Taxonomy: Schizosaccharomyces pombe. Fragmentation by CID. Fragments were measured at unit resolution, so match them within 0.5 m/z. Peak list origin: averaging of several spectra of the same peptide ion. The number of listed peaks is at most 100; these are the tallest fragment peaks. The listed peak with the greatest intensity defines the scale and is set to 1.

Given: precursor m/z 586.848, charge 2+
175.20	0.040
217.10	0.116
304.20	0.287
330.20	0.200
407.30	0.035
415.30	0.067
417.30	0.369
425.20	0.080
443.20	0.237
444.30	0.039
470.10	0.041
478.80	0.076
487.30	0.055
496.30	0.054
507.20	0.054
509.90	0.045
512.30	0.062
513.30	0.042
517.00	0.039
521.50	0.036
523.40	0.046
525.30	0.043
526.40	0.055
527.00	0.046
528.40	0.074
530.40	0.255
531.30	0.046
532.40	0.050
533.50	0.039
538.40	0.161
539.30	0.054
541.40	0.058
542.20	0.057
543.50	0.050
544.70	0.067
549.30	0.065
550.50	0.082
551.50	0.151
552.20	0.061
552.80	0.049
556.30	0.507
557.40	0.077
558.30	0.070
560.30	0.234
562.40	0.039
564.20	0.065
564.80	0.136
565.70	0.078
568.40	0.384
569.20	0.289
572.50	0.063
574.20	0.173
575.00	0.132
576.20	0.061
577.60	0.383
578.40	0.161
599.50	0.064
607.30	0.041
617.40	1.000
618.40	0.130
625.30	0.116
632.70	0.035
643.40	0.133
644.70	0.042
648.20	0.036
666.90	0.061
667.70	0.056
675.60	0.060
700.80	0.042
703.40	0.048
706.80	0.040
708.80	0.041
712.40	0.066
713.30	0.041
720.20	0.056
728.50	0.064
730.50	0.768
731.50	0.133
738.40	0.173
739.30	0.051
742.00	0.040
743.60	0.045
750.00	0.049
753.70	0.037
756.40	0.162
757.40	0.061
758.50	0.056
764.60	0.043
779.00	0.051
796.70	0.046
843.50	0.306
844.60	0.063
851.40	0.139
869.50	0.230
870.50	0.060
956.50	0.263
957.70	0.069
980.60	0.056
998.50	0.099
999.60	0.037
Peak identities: 175.20 y1, 304.20 y2, 417.30 y3, 530.40 y4, 617.40 y5, 730.50 y6, 843.50 y7, 956.50 y8, 217.10 b2, 330.20 b3, 443.20 b4, 556.30 b5, 643.40 b6, 756.40 b7, 869.50 b8, 998.50 b9, 425.20 b4-H2O, 538.40 b5-H2O, 625.30 b6-H2O, 738.40 b7-H2O, 980.60 b9-H2O, 415.30 a4, 577.60 p-H2O++, 444.30 b4 13C, 531.30 y4 13C, 539.30 b5-H2O 13C, 557.40 b5 13C, 618.40 y5 13C, 731.50 y6 13C, 739.30 b7-H2O 13C, 757.40 b7 13C, 844.60 y7 13C, 870.50 b8 13C, 999.60 b9 13C
Top hit: SELLLSLLER
Probability: 0.99
Modified residues: none
Formula: C52H93N13O17
Theoretical neutral mass: 1171.6812 Da
Explained intensity: 59%
Protein match: Protein arginine N-methyltransferase 2 (rmt2, Q10170)
Residues: 117-126
Stretches of unproven order: S1-E2